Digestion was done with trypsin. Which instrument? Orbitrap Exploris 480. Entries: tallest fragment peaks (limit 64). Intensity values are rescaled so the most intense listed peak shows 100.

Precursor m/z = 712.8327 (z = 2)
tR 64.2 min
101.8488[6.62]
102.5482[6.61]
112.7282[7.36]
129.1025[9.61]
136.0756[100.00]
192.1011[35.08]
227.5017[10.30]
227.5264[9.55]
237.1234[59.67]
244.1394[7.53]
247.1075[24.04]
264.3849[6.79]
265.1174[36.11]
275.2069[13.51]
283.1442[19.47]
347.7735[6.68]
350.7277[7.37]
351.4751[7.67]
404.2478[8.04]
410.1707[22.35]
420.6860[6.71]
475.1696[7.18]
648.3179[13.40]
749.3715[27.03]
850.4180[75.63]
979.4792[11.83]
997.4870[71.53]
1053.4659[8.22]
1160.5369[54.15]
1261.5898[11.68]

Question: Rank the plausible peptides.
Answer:
* YTYFTTDEEKK - 0.99

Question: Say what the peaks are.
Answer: 136.0756 = immonium Y, 850.4180 = y7, 997.4870 = y8, 237.1234 = a2, 1160.5369 = y9, 265.1174 = b2, 749.3715 = y6, 247.1075 = b2-H2O, 410.1707 = b3-H2O, 275.2069 = y2, 648.3179 = y5, 979.4792 = y8-H2O, 1261.5898 = y10, 129.1025 = y1-H2O, 404.2478 = y3

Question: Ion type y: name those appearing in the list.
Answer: y2, y3, y5, y6, y7, y8, y9 and y10.

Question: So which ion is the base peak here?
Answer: m/z 136.0756 represents immonium Y, namely the immonium ion of tyrosine.

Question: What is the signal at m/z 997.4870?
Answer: Ion: y8. m/z: 997.4870. Corresponds to the last 8 residues (FTTDEEKK), charge 1+.